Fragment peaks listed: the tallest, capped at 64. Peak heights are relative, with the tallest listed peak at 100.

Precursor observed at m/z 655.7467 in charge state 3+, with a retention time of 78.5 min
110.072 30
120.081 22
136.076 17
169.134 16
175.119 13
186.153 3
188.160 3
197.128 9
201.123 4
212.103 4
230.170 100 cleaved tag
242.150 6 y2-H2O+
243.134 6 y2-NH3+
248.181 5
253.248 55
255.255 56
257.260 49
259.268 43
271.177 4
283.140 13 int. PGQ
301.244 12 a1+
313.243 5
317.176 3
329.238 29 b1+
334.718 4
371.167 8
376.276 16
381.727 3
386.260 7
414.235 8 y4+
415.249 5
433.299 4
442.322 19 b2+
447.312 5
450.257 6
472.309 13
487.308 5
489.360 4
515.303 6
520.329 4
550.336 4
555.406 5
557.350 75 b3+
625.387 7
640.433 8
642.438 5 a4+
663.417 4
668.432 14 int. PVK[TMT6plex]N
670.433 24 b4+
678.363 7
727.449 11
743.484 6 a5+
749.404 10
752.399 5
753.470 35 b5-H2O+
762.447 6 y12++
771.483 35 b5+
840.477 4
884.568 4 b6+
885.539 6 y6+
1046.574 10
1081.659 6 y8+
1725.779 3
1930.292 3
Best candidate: [TMT6plex]-VLDLTIPVK[TMT6plex]NPGQL - 65%; [TMT6plex]-VLDLTIPVNK[TMT6plex]PGQL - 10%

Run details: Taxon: Lathyrus oleraceus subsp. oleraceus. Experimental condition: material: seed protein isolate. Enzyme used for proteolysis: trypsin. Mass spectrometer used: Q Exactive.